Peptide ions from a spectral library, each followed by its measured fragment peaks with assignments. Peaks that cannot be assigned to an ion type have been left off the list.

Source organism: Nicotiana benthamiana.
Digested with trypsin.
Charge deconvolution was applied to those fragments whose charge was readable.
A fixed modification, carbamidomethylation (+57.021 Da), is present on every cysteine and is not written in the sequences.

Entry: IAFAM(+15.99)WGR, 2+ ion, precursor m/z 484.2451
120.08	77	immonium F
157.13	45	a2+
175.12	12	y1+
185.13	36	b2+
191.12	12	internal AF-CO
219.11	8	internal AF
418.22	14	y3+
501.26	7	y4-CH4SO+
565.25	24	y4+
572.29	21	y5-CH4SO+
636.29	43	y5+
719.36	60	y6-CH4SO+
783.36	100	y6+
790.40	29	y7-CH4SO+
854.40	50	y7+
Confidence: 99%

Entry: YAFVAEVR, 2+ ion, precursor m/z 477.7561
102.05	4	immonium E
120.08	60	immonium F
136.08	87	immonium Y
158.09	4	y1-NH3+
175.12	15	y1+
207.11	55	a2+
219.15	18	internal FV-CO
235.11	39	b2+
247.14	5	internal FV
274.19	19	y2+
382.18	8	b3+
403.23	4	y3+
474.27	55	y4+
573.34	43	y5+
720.40	100	y6+
791.44	40	y7+
Confidence: 99%

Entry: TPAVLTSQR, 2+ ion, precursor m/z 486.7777
171.11	37	a2+
175.12	50	y1+
199.11	32	b2+
270.14	41	b3+
341.22	21	a4+
369.21	16	b4+
491.26	47	y4+
604.34	100	y5+
703.41	65	y6+
774.44	91	y7+
871.50	69	y8+
Confidence: 99%

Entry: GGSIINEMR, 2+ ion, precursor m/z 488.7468
175.12	38	y1+
202.08	11	b3+
297.16	13	b4-H2O+
306.16	12	y2+
549.24	55	y4+
662.33	100	y5+
775.41	12	y6+
Confidence: 99%

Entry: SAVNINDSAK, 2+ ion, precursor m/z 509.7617
129.10	22	y1-H2O+
130.09	8	y1-NH3+
131.08	49	a2+
147.11	17	y1+
159.08	49	b2+
200.14	21	y2-H2O+
201.12	24	y2-NH3+
214.12	15	internal VN
228.13	8	internal NI
258.14	11	b3+
305.18	10	y3+
534.25	35	y5+
647.33	35	y6+
744.35	15	y7-NH3+
761.38	100	y7+
860.45	50	y8+
Confidence: 99%